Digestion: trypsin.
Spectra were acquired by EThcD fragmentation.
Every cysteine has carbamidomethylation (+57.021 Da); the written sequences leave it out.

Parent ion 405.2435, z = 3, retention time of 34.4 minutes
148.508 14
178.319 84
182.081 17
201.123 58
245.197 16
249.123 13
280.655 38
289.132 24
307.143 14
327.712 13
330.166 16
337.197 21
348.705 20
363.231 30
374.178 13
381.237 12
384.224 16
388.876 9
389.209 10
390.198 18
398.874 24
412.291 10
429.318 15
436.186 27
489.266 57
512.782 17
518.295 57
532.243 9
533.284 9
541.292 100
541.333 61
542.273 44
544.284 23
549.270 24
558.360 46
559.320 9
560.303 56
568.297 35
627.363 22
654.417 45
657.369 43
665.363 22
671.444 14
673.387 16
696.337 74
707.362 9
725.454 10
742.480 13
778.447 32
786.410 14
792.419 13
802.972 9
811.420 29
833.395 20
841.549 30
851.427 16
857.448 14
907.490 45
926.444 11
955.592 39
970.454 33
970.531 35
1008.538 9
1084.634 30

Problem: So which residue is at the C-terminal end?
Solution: K, lysine.

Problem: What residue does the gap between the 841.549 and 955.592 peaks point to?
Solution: The separation is 114.043, consistent with asparagine (N) at residue mass 114.043.

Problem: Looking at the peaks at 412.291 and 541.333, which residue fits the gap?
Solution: Measured gap 129.042 versus residue mass 129.043: a match to glutamate (E).

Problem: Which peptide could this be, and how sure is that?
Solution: KVLAELAVNEK
Assignment confidence: 99%
Lower-ranked matches: none

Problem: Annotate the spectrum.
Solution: 245.197 -> c2 | 280.655 -> y5^2+ | 327.712 -> b6^2+ | 337.197 -> y6^2+ | 363.231 -> b7^2+ | 374.178 -> z3 | 390.198 -> y3 | 412.291 -> b4 | 429.318 -> c4 | 489.266 -> y4 | 541.333 -> b5 | 544.284 -> z5 | 558.360 -> c5 | 560.303 -> y5 | 654.417 -> b6 | 657.369 -> z6 | 671.444 -> c6 | 673.387 -> y6 | 725.454 -> b7 | 742.480 -> c7 | 786.410 -> z7 | 841.549 -> c8 | 857.448 -> z8 | 955.592 -> c9 | 970.531 -> z9 | 1084.634 -> c10

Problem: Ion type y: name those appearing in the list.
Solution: y3, y4, y5 and y6.

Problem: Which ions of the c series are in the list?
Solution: c2, c4, c5, c6, c7, c8, c9 and c10.